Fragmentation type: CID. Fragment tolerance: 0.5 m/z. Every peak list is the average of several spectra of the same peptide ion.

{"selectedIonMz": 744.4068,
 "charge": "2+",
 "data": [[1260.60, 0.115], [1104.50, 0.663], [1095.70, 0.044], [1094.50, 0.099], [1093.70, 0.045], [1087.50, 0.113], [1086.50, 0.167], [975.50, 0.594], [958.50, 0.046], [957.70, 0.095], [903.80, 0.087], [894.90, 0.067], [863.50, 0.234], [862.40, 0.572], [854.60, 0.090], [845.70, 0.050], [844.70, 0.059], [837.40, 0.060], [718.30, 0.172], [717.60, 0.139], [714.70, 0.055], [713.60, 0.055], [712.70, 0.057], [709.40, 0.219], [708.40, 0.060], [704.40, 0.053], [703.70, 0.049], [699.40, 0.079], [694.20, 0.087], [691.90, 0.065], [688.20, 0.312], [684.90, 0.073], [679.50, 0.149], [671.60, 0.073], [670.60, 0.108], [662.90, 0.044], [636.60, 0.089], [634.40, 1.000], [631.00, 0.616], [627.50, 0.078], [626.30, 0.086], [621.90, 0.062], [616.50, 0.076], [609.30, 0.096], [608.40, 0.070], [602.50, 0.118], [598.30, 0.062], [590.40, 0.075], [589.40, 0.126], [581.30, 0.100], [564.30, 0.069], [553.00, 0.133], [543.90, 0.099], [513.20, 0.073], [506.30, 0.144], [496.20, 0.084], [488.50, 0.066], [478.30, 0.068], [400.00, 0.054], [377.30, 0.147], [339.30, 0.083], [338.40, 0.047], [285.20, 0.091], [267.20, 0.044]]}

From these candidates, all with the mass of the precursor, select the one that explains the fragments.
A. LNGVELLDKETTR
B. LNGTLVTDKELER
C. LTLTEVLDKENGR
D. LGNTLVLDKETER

A: LNGVELLDKETTR. b and y ions matched to peaks: 16 for A, 7 for B, 2 for C and 4 for D.

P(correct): 99%
Interpreted peaks: [(267.20, "b3-18"), (285.20, "b3"), (377.30, "y3"), (496.20, "b5-17"), (506.30, "y4"), (513.20, "b5"), (543.90, "y9-18^2"), (553.00, "y9^2"), (602.50, "y10^2"), (608.40, "b6-18"), (609.30, "b6-17"), (626.30, "b6"), (631.00, "y11^2"), (634.40, "y5"), (688.20, "y12^2"), (837.40, "b8-17"), (862.40, "y7"), (863.50, "y7 isotope"), (975.50, "y8"), (1086.50, "y9-18"), (1094.50, "b10-17"), (1095.70, "b10-17 isotope"), (1104.50, "y9"), (1260.60, "y11")]